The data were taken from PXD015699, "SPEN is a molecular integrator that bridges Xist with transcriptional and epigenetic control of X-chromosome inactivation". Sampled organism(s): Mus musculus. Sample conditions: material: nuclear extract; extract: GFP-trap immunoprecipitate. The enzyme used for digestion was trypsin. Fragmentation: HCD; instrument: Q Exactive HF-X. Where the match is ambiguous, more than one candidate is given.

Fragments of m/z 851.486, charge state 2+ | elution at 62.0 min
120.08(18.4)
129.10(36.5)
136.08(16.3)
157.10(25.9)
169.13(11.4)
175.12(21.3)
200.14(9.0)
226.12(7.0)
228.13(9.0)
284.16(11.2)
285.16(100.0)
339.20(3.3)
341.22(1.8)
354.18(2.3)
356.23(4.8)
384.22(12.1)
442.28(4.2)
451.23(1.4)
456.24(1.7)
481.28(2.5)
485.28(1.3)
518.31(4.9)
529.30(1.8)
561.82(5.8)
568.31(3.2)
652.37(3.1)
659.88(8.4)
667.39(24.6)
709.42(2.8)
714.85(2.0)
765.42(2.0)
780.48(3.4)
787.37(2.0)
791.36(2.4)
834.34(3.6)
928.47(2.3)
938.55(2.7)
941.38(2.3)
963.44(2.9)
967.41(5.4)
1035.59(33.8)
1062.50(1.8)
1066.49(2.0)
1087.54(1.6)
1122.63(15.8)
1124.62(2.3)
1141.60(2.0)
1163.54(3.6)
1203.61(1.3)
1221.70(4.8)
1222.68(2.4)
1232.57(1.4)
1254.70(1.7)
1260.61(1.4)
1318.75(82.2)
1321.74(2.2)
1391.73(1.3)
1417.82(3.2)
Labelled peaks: 175.12 = y1 +R | 442.28 = y4 +PVA | 780.48 = y7 +IPQ | 938.55 = y9 +GT | 518.31 = y10²⁺ +P | 1122.63 = y11 +S | 561.82 = y11²⁺ | 1221.70 = y12 +V | 1318.75 = y13 +P | 659.88 = y13²⁺ | 1417.82 = y14 +V | 709.42 = y14²⁺ | 157.10 = b2 +GV | 285.16 = b3 +Q | 384.22 = b4 +V | 481.28 = b5 +P | 667.39 = b7 +VS | 1035.59 = b11 | 129.10 = a2 | 356.23 = a4 | 200.14 = VQ-CO internal | 226.12 = PQ internal | 228.13 = VQ internal | 284.16 = PVS internal | 339.20 = IPQ internal
Ranked matches:
1) GVQVPVSPGTIPQPVAR	0.99
PTMs: none
Calculated monoisotopic mass: 1700.9574 Da
Cleavages seen: 11 of 16
Protein: Protein Jade-1 (Jade1, Q6ZPI0)
Order not shown by the fragments: G1-V2, G9-T10, P12-Q13, P14-A16